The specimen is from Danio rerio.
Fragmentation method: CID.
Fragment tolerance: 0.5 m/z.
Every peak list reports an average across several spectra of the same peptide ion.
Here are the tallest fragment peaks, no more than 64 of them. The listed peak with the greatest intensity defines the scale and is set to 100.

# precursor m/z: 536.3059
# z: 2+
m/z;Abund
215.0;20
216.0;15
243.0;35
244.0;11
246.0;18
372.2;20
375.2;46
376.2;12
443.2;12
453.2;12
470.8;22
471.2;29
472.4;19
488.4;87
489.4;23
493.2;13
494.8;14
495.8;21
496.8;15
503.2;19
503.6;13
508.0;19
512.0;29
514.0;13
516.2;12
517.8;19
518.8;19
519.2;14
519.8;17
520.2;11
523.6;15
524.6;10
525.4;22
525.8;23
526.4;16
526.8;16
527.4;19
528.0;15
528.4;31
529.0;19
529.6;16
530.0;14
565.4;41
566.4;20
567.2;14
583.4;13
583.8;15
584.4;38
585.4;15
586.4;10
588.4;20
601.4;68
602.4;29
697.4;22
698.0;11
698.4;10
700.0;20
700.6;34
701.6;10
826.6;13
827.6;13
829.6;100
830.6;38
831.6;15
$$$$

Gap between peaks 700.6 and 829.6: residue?
Spacing 129.0 -> glutamate (E), residue mass 129.0.

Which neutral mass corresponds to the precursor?
1070.597 Da, from (m/z − 1.00728) × 2.

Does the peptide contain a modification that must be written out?
No, none to report.

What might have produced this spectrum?
IEEVILEAR
ID confidence: confident

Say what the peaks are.
- y2+, 246.0
- y3+, 375.2
- y4+, 488.4
- y5+, 601.4
- y6+, 700.6
- y7+, 829.6
- b2+, 243.0
- b3+, 372.2
- b5+, 584.4
- b6+, 697.4
- b7+, 826.6
- b4-H2O+, 453.2
- prec-H2O++, 527.4
- y3+ 13C, 376.2
- y4+ 13C, 489.4
- b5+ 13C, 585.4
- y5+ 13C, 602.4
- y6+ 13C, 701.6
- y7+ 13C, 830.6

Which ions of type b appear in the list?
b2, b3, b5, b6 and b7.

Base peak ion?
It is y7+ at m/z 829.6: the last 7 residues (EVILEAR), charge 1+.